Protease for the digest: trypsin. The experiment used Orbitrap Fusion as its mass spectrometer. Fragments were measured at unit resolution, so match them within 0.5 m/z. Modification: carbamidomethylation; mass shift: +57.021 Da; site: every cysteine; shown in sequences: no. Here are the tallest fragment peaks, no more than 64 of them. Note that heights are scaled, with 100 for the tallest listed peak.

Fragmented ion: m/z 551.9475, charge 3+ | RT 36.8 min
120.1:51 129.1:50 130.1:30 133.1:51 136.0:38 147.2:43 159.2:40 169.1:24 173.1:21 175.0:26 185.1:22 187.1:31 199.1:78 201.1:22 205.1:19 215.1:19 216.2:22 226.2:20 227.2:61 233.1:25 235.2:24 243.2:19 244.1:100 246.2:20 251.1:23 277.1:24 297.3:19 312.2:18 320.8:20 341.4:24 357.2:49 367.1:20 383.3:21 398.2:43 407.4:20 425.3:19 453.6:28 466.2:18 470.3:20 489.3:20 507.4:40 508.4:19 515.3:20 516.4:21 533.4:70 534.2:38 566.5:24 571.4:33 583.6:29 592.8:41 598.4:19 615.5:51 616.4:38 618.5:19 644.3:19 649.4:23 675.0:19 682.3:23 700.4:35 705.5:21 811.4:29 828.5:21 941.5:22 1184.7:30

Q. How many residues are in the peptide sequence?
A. 14 amino acid residues.

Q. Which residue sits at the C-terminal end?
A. K, lysine.

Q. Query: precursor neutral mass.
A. That works out to 1652.821 Da: (m/z − 1.00728) × 3.

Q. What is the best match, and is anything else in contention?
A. {"DQLLENLQEGMHVK": "99%"}

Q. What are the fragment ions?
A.
147.2 → y1+ +K
246.2 → y2+ +V
383.3 → y3+ +H
571.4 → y5+ +GM
700.4 → y6+ +E
828.5 → y7+ +Q
941.5 → y8+ +L
1184.7 → y10+ +EN
592.8 → y10++
649.4 → y11++ +L
244.1 → b2+ +DQ
357.2 → b3+ +L
470.3 → b4+ +L
129.1 → y1-H2O+
682.3 → y6-H2O+
811.4 → y7-NH3+
226.2 → b2-H2O+
227.2 → b2-NH3+
533.4 → b9-H2O++
216.2 → a2+

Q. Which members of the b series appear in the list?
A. b2, b3 and b4.